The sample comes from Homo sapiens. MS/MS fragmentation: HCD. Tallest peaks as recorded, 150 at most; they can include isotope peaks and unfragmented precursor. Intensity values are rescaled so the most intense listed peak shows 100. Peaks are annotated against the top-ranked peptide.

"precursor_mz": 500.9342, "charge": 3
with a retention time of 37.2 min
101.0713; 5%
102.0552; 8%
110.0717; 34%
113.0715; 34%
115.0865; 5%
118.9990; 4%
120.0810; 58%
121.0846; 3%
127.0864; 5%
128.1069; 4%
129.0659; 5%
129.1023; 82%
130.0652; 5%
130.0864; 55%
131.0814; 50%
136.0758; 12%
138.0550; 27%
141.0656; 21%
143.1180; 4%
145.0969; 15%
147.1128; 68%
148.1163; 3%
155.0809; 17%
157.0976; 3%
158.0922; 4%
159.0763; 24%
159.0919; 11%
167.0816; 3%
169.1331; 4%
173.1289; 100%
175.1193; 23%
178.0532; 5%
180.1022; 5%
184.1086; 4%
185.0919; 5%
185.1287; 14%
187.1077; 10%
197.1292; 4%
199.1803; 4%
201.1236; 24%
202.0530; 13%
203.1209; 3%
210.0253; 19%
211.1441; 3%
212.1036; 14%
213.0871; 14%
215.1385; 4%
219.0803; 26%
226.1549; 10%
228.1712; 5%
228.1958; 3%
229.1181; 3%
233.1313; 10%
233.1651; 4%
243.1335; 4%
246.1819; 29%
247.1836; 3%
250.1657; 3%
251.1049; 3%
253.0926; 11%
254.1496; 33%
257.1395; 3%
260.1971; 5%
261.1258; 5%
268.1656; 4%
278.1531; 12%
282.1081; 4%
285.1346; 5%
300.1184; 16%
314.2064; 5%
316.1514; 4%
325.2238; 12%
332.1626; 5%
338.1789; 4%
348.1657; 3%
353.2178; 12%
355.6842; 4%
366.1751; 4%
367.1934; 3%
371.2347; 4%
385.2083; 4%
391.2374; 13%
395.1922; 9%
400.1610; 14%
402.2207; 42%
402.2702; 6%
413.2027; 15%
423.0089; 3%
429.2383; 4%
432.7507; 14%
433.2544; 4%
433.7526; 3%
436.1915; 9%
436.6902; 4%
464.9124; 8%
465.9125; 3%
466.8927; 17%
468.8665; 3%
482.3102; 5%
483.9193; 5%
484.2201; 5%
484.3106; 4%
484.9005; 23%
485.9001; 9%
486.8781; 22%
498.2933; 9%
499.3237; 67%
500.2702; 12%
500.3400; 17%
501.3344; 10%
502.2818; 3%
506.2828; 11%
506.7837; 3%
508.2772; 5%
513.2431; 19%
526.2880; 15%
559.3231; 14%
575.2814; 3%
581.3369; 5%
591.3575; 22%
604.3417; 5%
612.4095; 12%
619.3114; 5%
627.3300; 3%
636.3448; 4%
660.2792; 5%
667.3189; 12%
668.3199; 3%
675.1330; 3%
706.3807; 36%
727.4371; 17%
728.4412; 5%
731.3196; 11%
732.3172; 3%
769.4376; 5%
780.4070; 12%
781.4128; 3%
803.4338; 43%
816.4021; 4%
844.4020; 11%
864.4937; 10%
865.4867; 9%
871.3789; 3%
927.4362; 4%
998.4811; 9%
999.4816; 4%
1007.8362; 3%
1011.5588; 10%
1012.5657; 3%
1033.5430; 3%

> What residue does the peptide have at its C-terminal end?
Lysine, K.

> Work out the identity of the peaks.
m/z 110.0717: imm H
m/z 120.0810: imm F
m/z 121.0846: imm F+i
m/z 129.1023: y1-18
m/z 130.0864: y1-17
m/z 131.0814: a2
m/z 141.0656: b2-18
m/z 147.1128: y1
m/z 148.1163: y1+i
m/z 159.0763: b2
m/z 173.1289: y3(2+)
m/z 212.1036: b3-18
m/z 228.1712: y2-18
m/z 246.1819: y2
m/z 247.1836: y2+i
m/z 250.1657: y5(2+)
m/z 254.1496: int. PGV
m/z 268.1656: int. IPG
m/z 332.1626: int. AM(ox)I
m/z 353.2178: int. PGVV
m/z 366.1751: int. HDI
m/z 400.1610: int. FHD
m/z 402.2702: y4
m/z 432.7507: y8(2+)
m/z 433.2544: y8(2+)+i
m/z 433.7526: y8(2+)+2i
m/z 436.1915: b8-18(2+)
m/z 436.6902: b8-18(2+)+i
m/z 499.3237: y5
m/z 506.2828: y9(2+)
m/z 506.7837: y9(2+)+i
m/z 513.2431: int. IFHD
m/z 604.3417: y11-64(2+)
m/z 612.4095: y6
m/z 619.3114: b12-18(2+)
m/z 636.3448: y11(2+)
m/z 727.4371: y7
m/z 728.4412: y7+i
m/z 864.4937: y8
m/z 871.3789: b8-18
m/z 1011.5588: y9
m/z 1012.5657: y9+i

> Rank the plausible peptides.
GTAM(ox)IFHDIPGVVK, near certain

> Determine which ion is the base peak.
m/z 173.1289 is identified as y3(2+), representing the last 3 residues (VVK), charge 2+.

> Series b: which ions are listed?
b2.

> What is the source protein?
Nuclear pore membrane glycoprotein 210-like (NUP210L, Q5VU65), residues 1534 to 1547.